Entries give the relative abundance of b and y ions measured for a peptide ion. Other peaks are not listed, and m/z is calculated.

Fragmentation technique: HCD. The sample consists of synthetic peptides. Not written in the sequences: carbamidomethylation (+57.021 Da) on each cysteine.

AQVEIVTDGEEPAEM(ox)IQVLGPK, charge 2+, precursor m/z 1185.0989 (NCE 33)
picco 1828.900: 16 "y17"
picco 1729.831: 33 "y16"
picco 1628.784: 13 "y15"
picco 1513.757: 29 "y14"
picco 1456.735: 6 "y13"
picco 1327.693: 19 "y12"
picco 1198.650: 74 "y11"
picco 754.482: 9 "y7"
picco 641.398: 14 "y6"
picco 640.366: 16 "b6"
picco 599.829: 9 "y11²⁺"
picco 541.298: 53 "b5"
picco 513.340: 18 "y5"
picco 428.214: 87 "b4"
picco 414.271: 39 "y4"
picco 301.187: 29 "y3"
picco 299.171: 61 "b3"
picco 244.166: 12 "y2"
picco 200.103: 100 "b2"
picco 147.113: 5 "y1"

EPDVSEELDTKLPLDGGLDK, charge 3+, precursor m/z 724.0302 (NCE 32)
picco 1384.768: 1 "y13"
picco 1356.653: 1 "b12"
picco 1243.569: 2 "b11"
picco 1156.657: 13 "y11"
picco 1055.609: 7 "y10"
picco 1021.020: 1 "y19²⁺"
picco 1014.426: 4 "b9"
picco 1012.489: 1 "b19²⁺"
picco 972.494: 10 "y18²⁺"
picco 927.515: 37 "y9"
picco 914.981: 12 "y17²⁺"
picco 865.446: 86 "y16²⁺"
picco 841.412: 6 "b15²⁺"
picco 821.930: 13 "y15²⁺"
picco 814.430: 100 "y8"
picco 757.409: 9 "y14²⁺"
picco 717.378: 7 "y7"
picco 692.888: 24 "y13²⁺"
picco 678.830: 1 "b12²⁺"
picco 636.346: 16 "y12²⁺"
picco 622.288: 1 "b11²⁺"
picco 604.294: 31 "y6"
picco 578.832: 17 "y11²⁺"
picco 528.308: 15 "y10²⁺"
picco 528.230: 5 "b5"
picco 489.267: 41 "y5"
picco 464.261: 10 "y9²⁺"
picco 432.245: 8 "y4"
picco 407.719: 14 "y8²⁺"
picco 375.224: 17 "y3"
picco 342.130: 2 "b3"
picco 262.140: 31 "y2"
picco 227.103: 15 "b2"
picco 147.113: 62 "y1"

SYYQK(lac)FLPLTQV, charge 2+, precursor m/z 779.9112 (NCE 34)
picco 1212.630: 6 "b9"
picco 1002.493: 26 "b7"
picco 889.409: 36 "b6"
picco 742.341: 34 "b5"
picco 670.413: 20 "y6"
picco 557.329: 100 "y5"
picco 542.225: 22 "b4"
picco 414.166: 27 "b3"
picco 347.193: 52 "y3"
picco 251.103: 52 "b2"
picco 246.145: 49 "y2"
picco 118.086: 8 "y1"

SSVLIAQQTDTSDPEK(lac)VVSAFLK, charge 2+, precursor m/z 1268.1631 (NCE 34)
picco 1708.864: 11 "y15"
picco 1189.683: 65 "y10"
picco 763.471: 18 "y7"
picco 664.403: 31 "y6"
picco 571.345: 13 "b6"
picco 565.334: 39 "y5"
picco 500.308: 12 "b5"
picco 478.302: 14 "y4"
picco 407.265: 19 "y3"
picco 387.224: 97 "b4"
picco 274.140: 100 "b3"
picco 260.197: 21 "y2"
picco 147.113: 24 "y1"

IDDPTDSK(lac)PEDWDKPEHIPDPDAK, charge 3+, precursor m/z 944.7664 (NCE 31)
picco 1888.871: 8 "y16"
picco 1360.104: 5 "y23²⁺"
picco 1302.590: 2 "y22²⁺"
picco 1245.077: 12 "y21²⁺"
picco 1196.551: 22 "y20²⁺"
picco 1170.516: 3 "b10"
picco 1146.027: 11 "y19²⁺"
picco 1118.548: 19 "y10"
picco 1088.513: 15 "y18²⁺"
picco 1044.997: 29 "y17²⁺"
picco 896.413: 30 "y15²⁺"
picco 892.452: 5 "y8"
picco 774.378: 8 "y13²⁺"
picco 755.393: 9 "y7"
picco 681.338: 6 "y12²⁺"
picco 657.273: 10 "b6"
picco 642.309: 60 "y6"
picco 559.777: 24 "y10²⁺"
picco 545.257: 6 "y5"
picco 542.246: 12 "b5"
picco 511.251: 2 "y9²⁺"
picco 441.198: 6 "b4"
picco 430.230: 100 "y4"
picco 344.145: 38 "b3"
picco 333.177: 74 "y3"
picco 229.118: 24 "b2"
picco 218.150: 22 "y2"
picco 147.113: 27 "y1"

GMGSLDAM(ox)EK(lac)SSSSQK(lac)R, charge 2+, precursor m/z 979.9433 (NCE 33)
picco 1626.764: 58 "y13"
picco 590.326: 26 "y4"
picco 503.294: 29 "y3"
picco 333.123: 87 "b4"
picco 175.119: 100 "y1"

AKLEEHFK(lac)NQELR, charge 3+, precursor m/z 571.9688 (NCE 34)
picco 1272.633: 6 "y9"
picco 1143.591: 7 "y8"
picco 1006.532: 57 "y7"
picco 859.463: 42 "y6"
picco 821.931: 6 "y12²⁺"
picco 757.884: 73 "y11²⁺"
picco 708.367: 9 "b6"
picco 701.341: 12 "y10²⁺"
picco 659.347: 39 "y5"
picco 636.820: 10 "y9²⁺"
picco 572.299: 100 "y8²⁺"
picco 545.304: 6 "y4"
picco 417.246: 6 "y3"
picco 288.203: 41 "y2"
picco 200.139: 21 "b2"
picco 175.119: 38 "y1"

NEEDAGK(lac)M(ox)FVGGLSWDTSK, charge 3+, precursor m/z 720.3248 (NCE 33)
picco 1343.630: 4 "y12"
picco 1196.595: 11 "y11"
picco 1110.441: 4 "b9"
picco 1049.526: 18 "y10"
picco 963.372: 16 "b8"
picco 950.458: 100 "y9"
picco 893.436: 15 "y8"
picco 836.415: 5 "y7"
picco 836.406: 5 "y15²⁺"
picco 816.337: 15 "b7"
picco 723.331: 25 "y6"
picco 636.299: 14 "y5"
picco 616.221: 4 "b6"
picco 559.199: 5 "b5"
picco 488.162: 6 "b4"
picco 482.190: 14 "b8²⁺"
picco 450.219: 13 "y4"
picco 408.672: 10 "b7²⁺"
picco 373.135: 7 "b3"
picco 335.193: 13 "y3"
picco 244.093: 20 "b2"
picco 234.145: 20 "y2"
picco 147.113: 11 "y1"

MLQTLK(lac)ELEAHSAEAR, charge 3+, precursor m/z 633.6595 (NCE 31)
picco 1526.781: 2 "y13"
picco 1425.733: 5 "y12"
picco 1312.649: 24 "y11"
picco 1112.533: 74 "y10"
picco 983.490: 48 "y9"
picco 916.481: 1 "b7"
picco 884.465: 8 "y15²⁺"
picco 870.406: 65 "y8"
picco 827.923: 48 "y14²⁺"
picco 787.438: 2 "b6"
picco 763.894: 84 "y13²⁺"
picco 741.364: 58 "y7"
picco 727.371: 6 "b12²⁺"
picco 713.370: 65 "y12²⁺"
picco 670.327: 85 "y6"
picco 656.828: 100 "y11²⁺"
picco 556.770: 44 "y10²⁺"
picco 533.268: 97 "y5"
picco 492.249: 15 "y9²⁺"
picco 474.238: 11 "b4"
picco 446.236: 30 "y4"
picco 435.707: 10 "y8²⁺"
picco 375.199: 11 "y3"
picco 373.190: 40 "b3"
picco 371.186: 33 "y7²⁺"
picco 335.667: 13 "y6²⁺"
picco 246.156: 94 "y2"
picco 245.132: 62 "b2"
picco 175.119: 62 "y1"